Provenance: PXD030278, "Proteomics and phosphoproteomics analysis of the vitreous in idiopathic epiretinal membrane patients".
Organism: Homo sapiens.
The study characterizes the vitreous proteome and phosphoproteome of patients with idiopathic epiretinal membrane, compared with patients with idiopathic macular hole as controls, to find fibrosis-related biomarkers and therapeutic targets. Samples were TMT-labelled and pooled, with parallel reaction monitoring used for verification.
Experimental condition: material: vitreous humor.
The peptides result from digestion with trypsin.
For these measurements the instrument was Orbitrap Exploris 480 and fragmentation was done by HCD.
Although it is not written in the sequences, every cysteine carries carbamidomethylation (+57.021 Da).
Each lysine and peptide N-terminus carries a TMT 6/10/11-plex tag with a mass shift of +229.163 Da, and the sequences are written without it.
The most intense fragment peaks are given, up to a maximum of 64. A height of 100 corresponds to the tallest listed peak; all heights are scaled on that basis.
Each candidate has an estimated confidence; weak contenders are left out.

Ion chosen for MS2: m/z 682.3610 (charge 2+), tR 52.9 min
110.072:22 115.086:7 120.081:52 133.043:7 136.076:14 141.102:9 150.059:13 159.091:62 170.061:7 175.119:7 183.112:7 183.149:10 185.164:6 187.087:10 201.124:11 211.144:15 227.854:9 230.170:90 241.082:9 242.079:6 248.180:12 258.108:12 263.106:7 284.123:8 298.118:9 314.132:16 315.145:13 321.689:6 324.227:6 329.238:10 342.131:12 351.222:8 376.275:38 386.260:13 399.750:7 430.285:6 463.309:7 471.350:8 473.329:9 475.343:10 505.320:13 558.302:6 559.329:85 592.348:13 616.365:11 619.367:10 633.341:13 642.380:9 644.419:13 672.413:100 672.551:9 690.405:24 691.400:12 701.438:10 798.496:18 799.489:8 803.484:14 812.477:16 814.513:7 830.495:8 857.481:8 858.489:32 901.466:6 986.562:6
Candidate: VTEIWQEVM
Chance of being right: 99%
Modified residues: only the fixed ones
Precursor error: +1.3 ppm
Source protein: Extracellular superoxide dismutase [Cu-Zn] (SOD3, P08294)
Residues: 42-50
Observed mass: 1362.707 Da
Cleavage: one end was not made by the enzyme
Assignments:
110.072 22 unknown
115.086 7 unknown
120.081 52 unknown
133.043 7 unknown
136.076 14 unknown
141.102 9 unknown
150.059 13 y(1)
159.091 62 imm(W)
170.061 7 unknown
175.119 7 unknown
183.112 7 unknown
183.149 10 unknown
185.164 6 unknown
187.087 10 unknown
201.124 11 unknown
211.144 15 unknown
227.854 9 unknown
230.170 90 intact tag
241.082 9 unknown
242.079 6 unknown
248.180 12 unknown
258.108 12 unknown
263.106 7 unknown
284.123 8 unknown
298.118 9 unknown
314.132 16 unknown
315.145 13 unknown
321.689 6 unknown
324.227 6 unknown
329.238 10 b(1)
342.131 12 unknown
351.222 8 unknown
376.275 38 unknown
386.260 13 unknown
399.750 7 unknown
430.285 6 b(2)
463.309 7 unknown
471.350 8 unknown
473.329 9 unknown
475.343 10 unknown
505.320 13 unknown
558.302 6 unknown
559.329 85 b(3)
592.348 13 unknown
616.365 11 unknown
619.367 10 unknown
633.341 13 unknown
642.380 9 unknown
644.419 13 a(4)
672.413 100 b(4)
672.551 9 unknown
690.405 24 unknown
691.400 12 unknown
701.438 10 unknown
798.496 18 unknown
799.489 8 unknown
803.484 14 unknown
812.477 16 unknown
814.513 7 unknown
830.495 8 a(5)
857.481 8 unknown
858.489 32 b(5)
901.466 6 unknown
986.562 6 unknown